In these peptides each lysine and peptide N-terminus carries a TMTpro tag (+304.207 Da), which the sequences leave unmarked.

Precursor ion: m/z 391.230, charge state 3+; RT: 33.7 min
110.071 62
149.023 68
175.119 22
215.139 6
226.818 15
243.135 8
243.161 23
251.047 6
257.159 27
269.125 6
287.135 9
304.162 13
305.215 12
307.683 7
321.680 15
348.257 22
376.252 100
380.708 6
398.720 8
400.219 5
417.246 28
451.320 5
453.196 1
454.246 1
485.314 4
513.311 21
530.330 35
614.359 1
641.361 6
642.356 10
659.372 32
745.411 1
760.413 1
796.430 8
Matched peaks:
ion	m/z
y1 +R	175.119
y2 +E	304.162
y3 +I	417.246
y4 +I	530.330
y5 +E	659.372
y6 +H	796.430
y6++	398.720
b1 +A	376.252
b2 +H	513.311
b2++	257.159
b3 +E	642.356
b3++	321.680
y2-NH3	287.135
y3-NH3	400.219
y5-H2O	641.361
a1	348.257
a2	485.314
a3	614.359
int EI-CO	215.139
int EI	243.135
H immonium	110.071
whole tag	305.215
Ranked matches:
1. AHEIIER - confident
Monoisotopic mass: 1170.6682 Da
Backbone bonds with an ion: 6 of 6
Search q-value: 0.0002
From protein: Glutathione-regulated K+ efflux antiporter (Bd0658, Q6MQ29)
Location: 588-594
Observed mass: 1170.668 Da
Residues whose order the peaks leave open: none

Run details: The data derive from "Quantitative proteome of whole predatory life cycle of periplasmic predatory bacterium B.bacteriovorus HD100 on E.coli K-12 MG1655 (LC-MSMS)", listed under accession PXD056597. The sample was obtained from Bdellovibrio bacteriovorus HD100. Sample details: strain: HD100 and K-12 MG1655; material: cell pellet; genotype: wild type; medium: Ca/HEPES buffer. The enzyme used for digestion was trypsin. What were the spectra measured on? Orbitrap Fusion Lumos.